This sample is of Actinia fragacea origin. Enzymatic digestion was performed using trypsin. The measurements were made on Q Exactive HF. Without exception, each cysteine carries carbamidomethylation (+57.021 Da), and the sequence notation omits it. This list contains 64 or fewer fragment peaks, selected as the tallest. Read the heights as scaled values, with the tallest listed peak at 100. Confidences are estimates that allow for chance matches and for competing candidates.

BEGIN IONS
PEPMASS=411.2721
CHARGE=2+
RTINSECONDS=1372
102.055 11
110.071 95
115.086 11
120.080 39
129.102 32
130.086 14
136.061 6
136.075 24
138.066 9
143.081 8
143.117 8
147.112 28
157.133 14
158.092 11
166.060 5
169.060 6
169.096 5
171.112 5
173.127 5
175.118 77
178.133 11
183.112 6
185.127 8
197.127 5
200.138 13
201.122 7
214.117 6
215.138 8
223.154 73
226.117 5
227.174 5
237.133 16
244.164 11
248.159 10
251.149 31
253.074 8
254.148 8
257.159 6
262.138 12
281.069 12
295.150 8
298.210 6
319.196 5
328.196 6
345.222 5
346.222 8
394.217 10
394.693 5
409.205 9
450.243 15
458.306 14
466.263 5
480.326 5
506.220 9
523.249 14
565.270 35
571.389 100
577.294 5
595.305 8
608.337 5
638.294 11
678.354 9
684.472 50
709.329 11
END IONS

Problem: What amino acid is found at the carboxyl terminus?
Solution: Residue: arginine (R).

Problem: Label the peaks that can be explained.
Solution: y1+ +R 175.12 | y3+ +AV 345.22 | y4+ +L 458.31 | y5+ +L 571.39 | y6+ +I 684.47 | b2+ +HI 251.15 | y1-NH3+ 158.09 | y2-NH3+ 257.16 | y3-NH3+ 328.20 | b3-H2O+ 346.22 | a2+ 223.15 | int AV-CO 143.12 | int LA-CO 157.13 | int AV 171.11 | int LA 185.13 | int IL 227.17 | int LLA 298.21 | imm. H 110.07

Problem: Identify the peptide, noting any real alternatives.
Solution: HILLAVR (99%)

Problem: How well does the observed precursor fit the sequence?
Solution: m/z (calc) = 411.2714; error = +1.6 ppm.

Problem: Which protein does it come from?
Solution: Histone H2A (LOC116292838, A0A6P8HTM9, Actinia tenebrosa), residues 82 to 88.